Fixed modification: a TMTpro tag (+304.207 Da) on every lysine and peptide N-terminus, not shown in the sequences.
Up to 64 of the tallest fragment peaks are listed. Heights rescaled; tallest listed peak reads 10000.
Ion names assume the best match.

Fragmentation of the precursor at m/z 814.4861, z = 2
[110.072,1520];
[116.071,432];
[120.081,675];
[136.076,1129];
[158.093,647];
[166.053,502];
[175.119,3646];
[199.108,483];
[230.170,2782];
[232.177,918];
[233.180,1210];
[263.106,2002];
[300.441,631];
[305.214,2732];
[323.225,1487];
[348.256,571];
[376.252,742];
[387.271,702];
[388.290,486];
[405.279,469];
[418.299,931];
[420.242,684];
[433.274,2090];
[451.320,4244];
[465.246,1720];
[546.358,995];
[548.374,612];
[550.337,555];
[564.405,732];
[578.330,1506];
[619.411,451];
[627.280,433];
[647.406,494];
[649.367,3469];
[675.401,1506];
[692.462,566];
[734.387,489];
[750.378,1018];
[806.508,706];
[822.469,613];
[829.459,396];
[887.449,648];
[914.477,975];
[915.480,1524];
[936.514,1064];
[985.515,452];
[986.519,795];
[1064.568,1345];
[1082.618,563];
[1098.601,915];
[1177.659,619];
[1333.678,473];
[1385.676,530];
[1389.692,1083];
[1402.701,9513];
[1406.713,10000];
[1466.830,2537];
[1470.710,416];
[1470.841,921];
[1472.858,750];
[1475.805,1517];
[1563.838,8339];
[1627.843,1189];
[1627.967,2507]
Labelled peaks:
m/z 451.320: y1 +K
m/z 564.405: y2 +I
m/z 692.462: y3 +Q
m/z 806.508: y4 +N
m/z 1082.618: y6 +EF
m/z 433.274: b1 +Q
m/z 546.358: b2 +L
m/z 675.401: b3 +E
m/z 822.469: b4 +F
m/z 936.514: b5 +N
m/z 1064.568: b6 +Q
m/z 1177.659: b7 +I
m/z 405.279: a1
m/z 647.406: a3
m/z 1627.967: parent
m/z 120.081: imm F
m/z 305.214: cleaved tag
Interpretation: QLEFNQIK
Confidence in the match: very high, 99%
PTMs: only the fixed ones
Elemental formula: C62[13C]14H124N14[15N]4O20
Share of listed intensity explained: 23%
Backbone bonds with an ion: 7 of 7
Neutral mass: 1626.958 Da
Termini: one end was not made by the enzyme
Order not shown by the fragments: none

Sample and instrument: This one is from Homo sapiens. Heart tissue reduced/alkylated (TCEP, chloroacetamide), SP3 Lys-C/trypsin digestion, TiO2 then Fe-NTA phosphopeptide enrichment, TMTpro labelling, high-pH reversed-phase fractionation into 12 fractions, nanoLC C18 on Q Exactive HF-X, DDA top15 HCD. Cleaved with trypsin. Acquisition instrument: Q Exactive HF-X. The peak lists were processed by MaxQuant, which moves fragments of known charge to their 1+ m/z.